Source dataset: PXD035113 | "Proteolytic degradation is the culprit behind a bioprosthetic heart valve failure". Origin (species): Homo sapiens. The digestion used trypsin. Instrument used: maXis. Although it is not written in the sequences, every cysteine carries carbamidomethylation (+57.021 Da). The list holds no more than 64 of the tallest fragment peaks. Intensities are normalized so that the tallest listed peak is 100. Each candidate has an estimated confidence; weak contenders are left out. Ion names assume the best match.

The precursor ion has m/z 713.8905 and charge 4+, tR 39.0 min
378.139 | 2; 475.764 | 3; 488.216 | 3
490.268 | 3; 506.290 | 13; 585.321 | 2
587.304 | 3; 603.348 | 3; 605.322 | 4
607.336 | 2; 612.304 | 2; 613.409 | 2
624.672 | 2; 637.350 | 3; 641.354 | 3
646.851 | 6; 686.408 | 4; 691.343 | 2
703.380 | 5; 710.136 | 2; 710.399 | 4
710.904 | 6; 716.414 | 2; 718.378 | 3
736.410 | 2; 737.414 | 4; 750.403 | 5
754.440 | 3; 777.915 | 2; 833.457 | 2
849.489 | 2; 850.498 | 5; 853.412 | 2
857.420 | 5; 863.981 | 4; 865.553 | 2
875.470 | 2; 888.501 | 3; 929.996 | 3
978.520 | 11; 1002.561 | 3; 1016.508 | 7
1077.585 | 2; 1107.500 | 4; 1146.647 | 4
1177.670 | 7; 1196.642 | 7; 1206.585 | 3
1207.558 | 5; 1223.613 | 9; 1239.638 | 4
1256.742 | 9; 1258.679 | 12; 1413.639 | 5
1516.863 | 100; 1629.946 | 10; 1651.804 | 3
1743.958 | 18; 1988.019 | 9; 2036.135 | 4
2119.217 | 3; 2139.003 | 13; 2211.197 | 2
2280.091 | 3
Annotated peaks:
ion	m/z
y11	1256.742
y12++	710.399
y13	1516.863
y13+++	506.290
y14	1629.946
y15	1743.958
y21++	1239.638
b4	490.268
b6	736.410
b7	849.489
b8	978.520
b10	1223.613
b10++	612.304
y13-NH3++	750.403
y15-NH3++	863.981
b6-H2O	718.378
b10-NH3	1206.585
int. LEMN	488.216
y12++ 13C	710.904
Interpretation: VFKDVFLEMNIPYSVVRGEQIQLK, probability 0.90
Modifications: none
Chemical formula: C132H210N32O36S
Monoisotopic mass: 2851.5306 Da
Explained intensity: 54%
Bond coverage: 10 of 23
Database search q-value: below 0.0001
Organism: Homo sapiens